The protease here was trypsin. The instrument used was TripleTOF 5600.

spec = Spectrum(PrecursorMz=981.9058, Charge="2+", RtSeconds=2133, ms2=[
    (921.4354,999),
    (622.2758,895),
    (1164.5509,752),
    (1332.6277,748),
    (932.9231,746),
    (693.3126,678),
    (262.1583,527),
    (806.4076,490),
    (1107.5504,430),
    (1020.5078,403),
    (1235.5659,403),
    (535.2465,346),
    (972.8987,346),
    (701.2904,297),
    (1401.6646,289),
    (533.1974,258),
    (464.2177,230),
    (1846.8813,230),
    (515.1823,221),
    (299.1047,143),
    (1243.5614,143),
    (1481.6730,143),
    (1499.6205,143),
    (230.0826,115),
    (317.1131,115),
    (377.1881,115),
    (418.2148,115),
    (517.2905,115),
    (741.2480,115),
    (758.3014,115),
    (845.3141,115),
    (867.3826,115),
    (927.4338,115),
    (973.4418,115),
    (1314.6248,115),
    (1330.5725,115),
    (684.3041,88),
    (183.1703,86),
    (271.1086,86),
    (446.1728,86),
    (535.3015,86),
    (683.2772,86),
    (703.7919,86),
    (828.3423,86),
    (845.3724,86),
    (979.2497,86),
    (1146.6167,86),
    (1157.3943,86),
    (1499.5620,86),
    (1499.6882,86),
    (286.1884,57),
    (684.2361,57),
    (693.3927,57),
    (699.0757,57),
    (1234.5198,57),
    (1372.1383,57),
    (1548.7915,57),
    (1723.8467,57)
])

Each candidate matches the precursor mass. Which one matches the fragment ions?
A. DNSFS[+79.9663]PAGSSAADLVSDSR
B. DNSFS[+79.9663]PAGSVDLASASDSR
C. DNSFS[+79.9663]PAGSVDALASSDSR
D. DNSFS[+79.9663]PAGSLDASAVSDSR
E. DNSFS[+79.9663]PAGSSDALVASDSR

Best fit: B
Matched fragment ions of the b and y series: 8 for A, 14 for B, 12 for C, 8 for D and 9 for E.

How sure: 98%
Fragment annotation: y4 = 464.22; y5 = 535.25; y6 = 622.28; y7 = 693.31; y8 = 806.41; y9 = 921.44; y10 = 1020.51; y11 = 1107.55; y12 = 1164.55; y13 = 1235.57; y14 = 1332.63; y17 2+ = 867.38; b2 = 230.08; b3 = 317.11; b11 = 1157.39; b15 = 1499.62; y14-H2O = 1314.62; y15-H3PO4 = 1401.66; b3-H2O = 299.10; b4-H2O = 446.17; b5-H3PO4 = 533.20; b7-H3PO4 = 701.29; b8-H3PO4 = 758.30; b13-H3PO4 = 1243.56; b14-H3PO4 = 1330.57; precursor-H3PO4 2+ = 932.92; precursor-H2O 2+ = 972.90